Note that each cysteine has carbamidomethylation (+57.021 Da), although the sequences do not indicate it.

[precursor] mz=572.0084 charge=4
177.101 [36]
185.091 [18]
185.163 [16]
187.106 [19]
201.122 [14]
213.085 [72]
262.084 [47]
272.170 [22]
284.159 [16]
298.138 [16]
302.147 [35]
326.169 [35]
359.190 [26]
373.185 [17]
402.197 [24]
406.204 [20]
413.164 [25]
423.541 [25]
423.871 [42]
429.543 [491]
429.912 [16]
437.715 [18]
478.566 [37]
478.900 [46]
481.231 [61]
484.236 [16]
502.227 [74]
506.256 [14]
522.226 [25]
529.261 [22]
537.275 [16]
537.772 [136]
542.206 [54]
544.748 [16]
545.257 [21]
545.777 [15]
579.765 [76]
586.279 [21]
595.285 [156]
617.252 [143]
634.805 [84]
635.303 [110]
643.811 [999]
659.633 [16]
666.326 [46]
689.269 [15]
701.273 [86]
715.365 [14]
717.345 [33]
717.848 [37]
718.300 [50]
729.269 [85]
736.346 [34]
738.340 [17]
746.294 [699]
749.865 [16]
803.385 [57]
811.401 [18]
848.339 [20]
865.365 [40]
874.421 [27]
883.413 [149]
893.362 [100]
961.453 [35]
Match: ELQYYVGQSFANAMYNACR
Assignment confidence: 60%
Neutral mass: 2284.004 Da
Fragment assignments: -

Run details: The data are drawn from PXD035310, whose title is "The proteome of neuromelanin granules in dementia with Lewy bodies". Sample source (organism): Homo sapiens. Exploratory study of the proteome of neuromelanin granules and the surrounding substantia nigra tissue, isolated by laser microdissection from post-mortem brains of dementia with Lewy bodies cases and healthy controls. Global label-free data-dependent proteomics was validated by targeted parallel reaction monitoring. The protein sample was treated with trypsin for digestion. The peptide ions were fragmented by HCD; the mass spectrometer was Orbitrap Fusion Lumos.